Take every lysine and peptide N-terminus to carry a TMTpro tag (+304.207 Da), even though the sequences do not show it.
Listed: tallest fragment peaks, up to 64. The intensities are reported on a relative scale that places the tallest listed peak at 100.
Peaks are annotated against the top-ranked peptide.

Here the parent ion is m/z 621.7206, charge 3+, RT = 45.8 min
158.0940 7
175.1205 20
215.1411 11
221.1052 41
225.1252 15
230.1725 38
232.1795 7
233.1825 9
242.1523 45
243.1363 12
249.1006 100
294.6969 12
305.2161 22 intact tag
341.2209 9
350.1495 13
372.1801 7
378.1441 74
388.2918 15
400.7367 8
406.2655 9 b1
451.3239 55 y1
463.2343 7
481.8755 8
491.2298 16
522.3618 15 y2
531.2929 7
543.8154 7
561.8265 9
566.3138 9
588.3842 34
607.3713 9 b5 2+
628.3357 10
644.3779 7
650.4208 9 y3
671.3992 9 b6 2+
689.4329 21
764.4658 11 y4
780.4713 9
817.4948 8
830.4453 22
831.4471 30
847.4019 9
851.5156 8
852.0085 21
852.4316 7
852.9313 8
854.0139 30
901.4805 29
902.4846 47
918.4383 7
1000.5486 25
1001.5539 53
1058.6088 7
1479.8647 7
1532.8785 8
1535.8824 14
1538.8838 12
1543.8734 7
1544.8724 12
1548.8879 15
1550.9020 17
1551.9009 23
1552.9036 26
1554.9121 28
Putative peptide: TNKFNQAK (confidence 90%)
Elemental formula: C65[13C]21H142N16[15N]6O22 | Calculated mass: 1862.1196 Da | Precursor mass error: +10.9 ppm | Intensity explained: 11% | Backbone bonds with an ion: 5 of 7 | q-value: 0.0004 | Protein match: Nuclear receptor-interacting protein 3 (Nrip3, Q9JJR9) | Protein positions: 87-94 | Observed mass: 1862.140 Da | Stretches of unproven order: N2-F4

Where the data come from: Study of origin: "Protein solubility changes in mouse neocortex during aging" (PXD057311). Organism(s): Mus musculus. Protease: trypsin. Instrument and fragmentation method: Orbitrap Exploris 480, HCD.